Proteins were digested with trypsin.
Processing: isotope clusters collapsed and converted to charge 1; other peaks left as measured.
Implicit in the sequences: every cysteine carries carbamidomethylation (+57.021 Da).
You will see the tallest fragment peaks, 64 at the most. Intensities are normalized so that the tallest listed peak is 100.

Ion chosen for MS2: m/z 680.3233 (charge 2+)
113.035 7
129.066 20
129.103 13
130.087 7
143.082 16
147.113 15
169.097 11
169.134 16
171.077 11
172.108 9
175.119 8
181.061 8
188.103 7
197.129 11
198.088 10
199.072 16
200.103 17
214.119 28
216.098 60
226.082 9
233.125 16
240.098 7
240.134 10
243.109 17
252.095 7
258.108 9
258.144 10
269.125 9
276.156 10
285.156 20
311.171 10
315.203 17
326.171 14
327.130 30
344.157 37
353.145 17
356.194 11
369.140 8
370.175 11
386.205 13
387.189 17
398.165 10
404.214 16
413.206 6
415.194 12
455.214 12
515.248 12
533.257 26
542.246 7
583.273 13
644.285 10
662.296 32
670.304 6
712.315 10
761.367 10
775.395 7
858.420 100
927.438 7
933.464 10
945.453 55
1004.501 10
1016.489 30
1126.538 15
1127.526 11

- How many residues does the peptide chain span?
  Residues: 12.

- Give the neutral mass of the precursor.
  1358.632 Da, obtained as 2 × (m/z − 1.00728).

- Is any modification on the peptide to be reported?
  The answer is no.

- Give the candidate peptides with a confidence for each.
  TNQASPVEEQEK (confident)

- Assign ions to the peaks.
  147.113	y1 +K
276.156	y2 +E
404.214	y3 +Q
533.257	y4 +E
662.296	y5 +E
761.367	y6 +V
858.420	y7 +P
945.453	y8 +S
1016.489	y9 +A
216.098	b2 +TN
344.157	b3 +Q
415.194	b4 +A
129.103	y1-H2O
130.087	y1-NH3
258.144	y2-H2O
386.205	y3-H2O
387.189	y3-NH3
515.248	y4-H2O
644.285	y5-H2O
927.438	y8-H2O
1126.538	y10-H2O
1127.526	y10-NH3
198.088	b2-H2O
199.072	b2-NH3
327.130	b3-NH3
398.165	b4-NH3
188.103	a2
169.134	internal PV-CO
172.108	internal QA-CO
197.129	internal PV
200.103	internal QA
240.098	internal EQ-H2O
243.109	internal NQ
258.108	internal EQ
326.171	internal PVE
413.206	internal SPVE
455.214	internal PVEE
583.273	internal PVEEQ
712.315	internal PVEEQE

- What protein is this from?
  Vacuolar protein sorting-associated protein 35 (LOC118277349, A0A9R0DG44, Spodoptera frugiperda), residues 18 to 29 (not unique: other genes encoding it, 1).

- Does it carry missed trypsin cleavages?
  No missed cleavages.

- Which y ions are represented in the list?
  y1, y2, y3, y4, y5, y6, y7, y8 and y9.